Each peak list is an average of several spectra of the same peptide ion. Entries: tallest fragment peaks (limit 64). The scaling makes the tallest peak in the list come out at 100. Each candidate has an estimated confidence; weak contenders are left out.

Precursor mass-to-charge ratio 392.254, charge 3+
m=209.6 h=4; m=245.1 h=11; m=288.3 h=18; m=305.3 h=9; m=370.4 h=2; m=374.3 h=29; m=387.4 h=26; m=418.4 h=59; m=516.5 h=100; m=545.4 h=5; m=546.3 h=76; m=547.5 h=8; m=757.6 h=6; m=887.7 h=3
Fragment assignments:
288.3 y(2)
387.4 y(3)
516.5 y(4)
757.6 y(7)
418.4 b(1)
245.1 b(2)^2+
546.3 b(3)
887.7 b(6)
Call: (+304.21)-IAGLEVLR
Confidence in the match: almost certain
Formula: C46[13C]7H95N14[15N]O14
Bond coverage: 6 of 7
Order not shown by the fragments: L7-R8

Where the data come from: Organism(s): Arabidopsis thaliana. For these spectra the fragmentation method was CID. Fragment tolerance: 0.5 m/z.